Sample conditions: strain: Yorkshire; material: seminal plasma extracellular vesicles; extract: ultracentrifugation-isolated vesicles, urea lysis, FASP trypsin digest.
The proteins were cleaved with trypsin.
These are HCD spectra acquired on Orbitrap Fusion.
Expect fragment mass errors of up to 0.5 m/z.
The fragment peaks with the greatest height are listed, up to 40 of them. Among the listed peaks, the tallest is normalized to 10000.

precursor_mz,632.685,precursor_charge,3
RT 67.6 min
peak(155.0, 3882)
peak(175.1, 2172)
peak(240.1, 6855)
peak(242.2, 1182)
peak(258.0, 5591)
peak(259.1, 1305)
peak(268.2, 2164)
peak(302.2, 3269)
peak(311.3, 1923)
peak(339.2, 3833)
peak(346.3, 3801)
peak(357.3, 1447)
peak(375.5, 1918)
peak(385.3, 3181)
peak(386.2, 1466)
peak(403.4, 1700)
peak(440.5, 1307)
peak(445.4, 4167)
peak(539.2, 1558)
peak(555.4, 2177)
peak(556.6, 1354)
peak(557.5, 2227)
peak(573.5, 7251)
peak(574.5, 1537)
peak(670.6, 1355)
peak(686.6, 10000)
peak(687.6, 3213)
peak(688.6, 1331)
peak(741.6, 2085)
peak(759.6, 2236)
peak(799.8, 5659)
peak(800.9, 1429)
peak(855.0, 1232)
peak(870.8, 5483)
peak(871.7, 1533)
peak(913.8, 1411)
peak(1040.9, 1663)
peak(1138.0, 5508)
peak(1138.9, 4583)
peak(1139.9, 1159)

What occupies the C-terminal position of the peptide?
Arginine [R].

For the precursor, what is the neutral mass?
With 1.00728 as the proton mass, (m/z − 1.00728) × 3 = 1895.033 Da.

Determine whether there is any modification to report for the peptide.
Modifications to report: none.

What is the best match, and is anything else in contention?
* EQVPGFTPGLAILQVGNR (very high, 99%)

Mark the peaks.
ion	m/z
y1	175.1
y3	346.3
b3	357.3
y4	445.4
y5-H2O	555.4
y5	573.5
y5 13C	574.5
y6	686.6
y6 13C	687.6
b7-H2O	741.6
b7	759.6
y7	799.8
y7 13C	800.9
y8	870.8
y8 13C	871.7
b9	913.8
y10	1040.9
y11	1138.0
y11 13C	1138.9